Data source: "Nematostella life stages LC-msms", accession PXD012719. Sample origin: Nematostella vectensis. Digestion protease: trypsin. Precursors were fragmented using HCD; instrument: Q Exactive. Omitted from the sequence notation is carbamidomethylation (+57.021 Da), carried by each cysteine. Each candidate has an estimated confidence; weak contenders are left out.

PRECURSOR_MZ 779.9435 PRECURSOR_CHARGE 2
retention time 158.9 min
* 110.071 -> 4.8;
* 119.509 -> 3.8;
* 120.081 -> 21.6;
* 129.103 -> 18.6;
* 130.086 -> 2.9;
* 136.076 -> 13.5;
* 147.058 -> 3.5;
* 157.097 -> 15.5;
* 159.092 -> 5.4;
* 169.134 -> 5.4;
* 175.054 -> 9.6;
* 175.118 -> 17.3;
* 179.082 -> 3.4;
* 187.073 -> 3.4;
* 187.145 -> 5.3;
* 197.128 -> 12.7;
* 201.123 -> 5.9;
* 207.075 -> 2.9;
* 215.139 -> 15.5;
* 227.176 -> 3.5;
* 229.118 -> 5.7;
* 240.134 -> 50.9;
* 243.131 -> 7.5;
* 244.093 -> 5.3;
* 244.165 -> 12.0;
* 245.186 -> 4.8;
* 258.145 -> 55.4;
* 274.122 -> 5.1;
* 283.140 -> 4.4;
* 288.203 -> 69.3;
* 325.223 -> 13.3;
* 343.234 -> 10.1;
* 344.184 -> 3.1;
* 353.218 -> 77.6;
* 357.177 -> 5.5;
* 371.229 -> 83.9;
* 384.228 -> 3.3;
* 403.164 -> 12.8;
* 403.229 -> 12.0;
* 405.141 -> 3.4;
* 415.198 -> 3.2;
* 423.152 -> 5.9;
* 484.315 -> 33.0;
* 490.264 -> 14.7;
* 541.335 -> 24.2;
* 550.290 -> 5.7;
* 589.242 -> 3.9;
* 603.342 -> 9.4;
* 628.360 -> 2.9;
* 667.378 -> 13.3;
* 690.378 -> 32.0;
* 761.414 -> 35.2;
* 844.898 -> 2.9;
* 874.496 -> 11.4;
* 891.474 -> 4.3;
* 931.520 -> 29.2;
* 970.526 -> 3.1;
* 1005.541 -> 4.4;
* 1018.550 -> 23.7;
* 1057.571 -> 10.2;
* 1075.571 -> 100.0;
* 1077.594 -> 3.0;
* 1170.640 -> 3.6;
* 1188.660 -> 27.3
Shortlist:
  [Carbamyl]-LTLLGSGLASISDIR [0.90]
PTMs: carbamylation on the N-terminus | Precursor error: -0.1 ppm | Bonds covered: 14 of 14 | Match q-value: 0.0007 | Organism: Nematostella vectensis | Neutral mass: 1557.872 Da | Residues whose order the peaks leave open: none
Fragment matches:
1075.571 → y11
371.229 → b3
353.218 → b3-H2O
288.203 → y2
258.145 → b2
240.134 → b2-H2O
761.414 → y7
484.315 → b4
690.378 → y6
931.520 → y9
1188.660 → y12
541.335 → b5
1018.550 → y10
129.103 → a1
175.118 → y1
215.139 → TL internal
157.097 → b1
490.264 → y4
667.378 → b7-H2O
197.128 → TL-H2O internal
403.229 → y3
874.496 → y8
1057.571 → y11-H2O
343.234 → a3
603.342 → y5
201.123 → SI internal
229.118 → DI internal
187.145 → TL-CO internal
1170.640 → y12-H2O
227.176 → LL internal
628.360 → b6